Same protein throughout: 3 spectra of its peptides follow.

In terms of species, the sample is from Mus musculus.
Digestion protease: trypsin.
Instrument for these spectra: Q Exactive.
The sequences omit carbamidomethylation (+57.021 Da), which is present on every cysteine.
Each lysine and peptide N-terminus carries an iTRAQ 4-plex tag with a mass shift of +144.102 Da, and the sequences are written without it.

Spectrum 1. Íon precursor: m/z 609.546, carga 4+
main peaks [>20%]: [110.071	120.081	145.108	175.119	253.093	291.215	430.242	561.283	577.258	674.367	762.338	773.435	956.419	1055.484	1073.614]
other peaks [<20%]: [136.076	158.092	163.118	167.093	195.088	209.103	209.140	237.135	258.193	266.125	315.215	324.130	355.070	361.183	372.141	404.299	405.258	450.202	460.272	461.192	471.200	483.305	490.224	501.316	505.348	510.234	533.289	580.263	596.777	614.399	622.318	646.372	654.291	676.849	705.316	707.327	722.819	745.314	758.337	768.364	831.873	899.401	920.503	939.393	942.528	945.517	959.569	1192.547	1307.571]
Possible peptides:
* GLDMLVFAHDHVGHGQSEGER, 98%
Assigned peaks: H immonium 110.071, F immonium 120.081, tag ion 145.108, y1-NH3 158.092, int GH-CO 167.093, y1 175.119, int GH 195.088, int AH 209.103, int HV-CO 209.140, int HV 237.135, int HD 253.093, b2 315.215, int AHD 324.130, y3 361.183, b3 430.242, y8^2 450.202, int AHDH 461.192, int FAHD 471.200, y4 490.224, a4 533.289, b4 561.283, y5 577.258, y11^2 596.777, b10^2 622.318, a5 646.372, y12^2 654.291, b5 674.367, y6 705.316, y13^2 722.819, y7-NH3 745.314, y14^2 758.337, y7 762.338, b6 773.435, y15^2 831.873, y8 899.401, b7 920.503, y9-NH3 939.393, y9 956.419, y10 1055.484, y11 1192.547, y12 1307.571

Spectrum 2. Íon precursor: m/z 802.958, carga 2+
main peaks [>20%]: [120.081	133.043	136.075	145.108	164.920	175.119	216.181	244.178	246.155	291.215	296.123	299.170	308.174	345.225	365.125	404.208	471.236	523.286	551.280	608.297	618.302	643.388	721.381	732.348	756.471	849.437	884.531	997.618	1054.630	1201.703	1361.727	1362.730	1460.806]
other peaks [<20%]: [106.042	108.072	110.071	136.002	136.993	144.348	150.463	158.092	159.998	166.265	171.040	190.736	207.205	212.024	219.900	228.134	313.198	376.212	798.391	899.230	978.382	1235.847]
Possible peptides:
* VCFGIQLLNAVAR, 99%
Assigned peaks: F immonium 120.081, C(cam) immonium 133.043, tag ion 145.108, y1-NH3 158.092, y1 175.119, a1 216.181, int LN 228.134, b1 244.178, y2 246.155, int GIQ 299.170, y3 345.225, int CFG 365.125, a2 376.212, b2 404.208, a3 523.286, b3 551.280, b4 608.297, y6 643.388, b5 721.381, y7 756.471, b6 849.437, y8 884.531, y9 997.618, y10 1054.630, y11 1201.703, y12 1361.727, y12+i 1362.730

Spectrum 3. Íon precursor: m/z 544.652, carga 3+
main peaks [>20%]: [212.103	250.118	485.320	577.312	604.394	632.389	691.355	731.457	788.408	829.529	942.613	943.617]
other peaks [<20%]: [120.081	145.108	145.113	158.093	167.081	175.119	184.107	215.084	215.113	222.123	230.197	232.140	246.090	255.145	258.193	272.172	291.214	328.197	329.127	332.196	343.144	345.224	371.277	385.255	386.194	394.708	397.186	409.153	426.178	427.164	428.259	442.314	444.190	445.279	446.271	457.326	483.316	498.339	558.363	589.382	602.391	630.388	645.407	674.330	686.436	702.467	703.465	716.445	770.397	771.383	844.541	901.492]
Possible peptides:
* LLNFVLPNMTLGR, 99%
Assigned peaks: F immonium 120.081, tag ion 145.108, y1-NH3 158.093, y1 175.119, int PN-CO 184.107, int PN 212.103, y2-NH3 215.113, a1 230.197, y2 232.140, int NM 246.090, b1 258.193, y3-NH3 328.197, int PNM 343.144, y3 345.224, b2 371.277, y7-NH3^2 386.194, y7^2 394.708, y4-H2O 428.259, int PNMT 444.190, y4 446.271, a3 457.326, b3 485.320, y5 577.312, a4 604.394, b4 632.389, y6-NH3 674.330, y6 691.355, a5 703.465, b5 731.457, y7-H2O 770.397, y7-NH3 771.383, y7 788.408, b6 844.541, y8 901.492

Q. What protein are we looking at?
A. Monoglyceride lipase (Mgll, O35678).

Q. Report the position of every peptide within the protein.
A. GLDMLVFAHDHVGHGQSEGER (67-87), LLNFVLPNMTLGR (166-178), VCFGIQLLNAVAR (207-219).

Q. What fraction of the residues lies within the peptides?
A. 16% coverage, from 47 of 303 residues.